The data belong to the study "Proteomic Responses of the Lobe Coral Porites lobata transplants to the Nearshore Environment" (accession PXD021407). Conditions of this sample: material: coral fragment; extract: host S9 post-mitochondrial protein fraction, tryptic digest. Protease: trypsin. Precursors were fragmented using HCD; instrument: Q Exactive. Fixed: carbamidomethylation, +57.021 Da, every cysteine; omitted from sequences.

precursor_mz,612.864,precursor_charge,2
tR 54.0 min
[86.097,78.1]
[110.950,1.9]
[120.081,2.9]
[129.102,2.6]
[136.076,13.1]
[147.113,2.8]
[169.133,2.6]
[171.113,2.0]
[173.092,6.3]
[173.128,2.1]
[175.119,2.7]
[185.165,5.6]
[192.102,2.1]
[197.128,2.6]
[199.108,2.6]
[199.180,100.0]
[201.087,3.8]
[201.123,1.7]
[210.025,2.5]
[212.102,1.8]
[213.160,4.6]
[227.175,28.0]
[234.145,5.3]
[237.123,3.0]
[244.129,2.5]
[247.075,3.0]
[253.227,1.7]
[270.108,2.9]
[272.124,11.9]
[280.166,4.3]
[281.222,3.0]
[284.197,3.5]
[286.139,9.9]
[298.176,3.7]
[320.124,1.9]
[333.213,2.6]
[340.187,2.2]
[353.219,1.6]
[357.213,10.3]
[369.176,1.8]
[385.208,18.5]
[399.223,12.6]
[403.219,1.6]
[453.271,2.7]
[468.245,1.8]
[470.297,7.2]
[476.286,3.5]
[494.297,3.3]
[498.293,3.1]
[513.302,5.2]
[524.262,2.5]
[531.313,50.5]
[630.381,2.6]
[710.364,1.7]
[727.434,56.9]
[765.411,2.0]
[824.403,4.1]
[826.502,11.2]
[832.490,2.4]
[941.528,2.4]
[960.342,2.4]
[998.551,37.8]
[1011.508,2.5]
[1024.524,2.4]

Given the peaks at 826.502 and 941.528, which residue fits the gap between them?
Here the gap is 115.026, a match for aspartate (D) with its residue mass of 115.027.

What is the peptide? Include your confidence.
#1 LIGDVPVPTVSK, probability 99%

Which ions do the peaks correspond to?
86.10 [imm. L/I] | 129.10 [y1-H2O] | 147.11 [y1] | 169.13 [int(VP-CO)] | 171.11 [int(IG)] | 173.13 [int(TV-CO)] | 197.13 [int(VP)] | 199.11 [int(PT)] | 199.18 [a2] | 201.12 [int(TV)] | 227.18 [b2] | 234.15 [y2] | 272.12 [int(GDV)] | 280.17 [int(VPT-H2O)] | 284.20 [b3] | 286.14 [int(IGD)] | 298.18 [int(VPT)] | 333.21 [y3] | 369.18 [int(GDVP)] | 385.21 [int(IGDV)] | 399.22 [b4] | 470.30 [a5] | 494.30 [int(PVPTV)] | 498.29 [b5] | 513.30 [y5-H2O] | 531.31 [y5] | 630.38 [y6] | 727.43 [y7] | 826.50 [y8] | 941.53 [y9] | 998.55 [y10]

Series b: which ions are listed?
b2, b3, b4 and b5.

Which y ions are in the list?
y1, y2, y3, y5, y6, y7, y8, y9 and y10.

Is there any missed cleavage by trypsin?
Missed cleavages: none.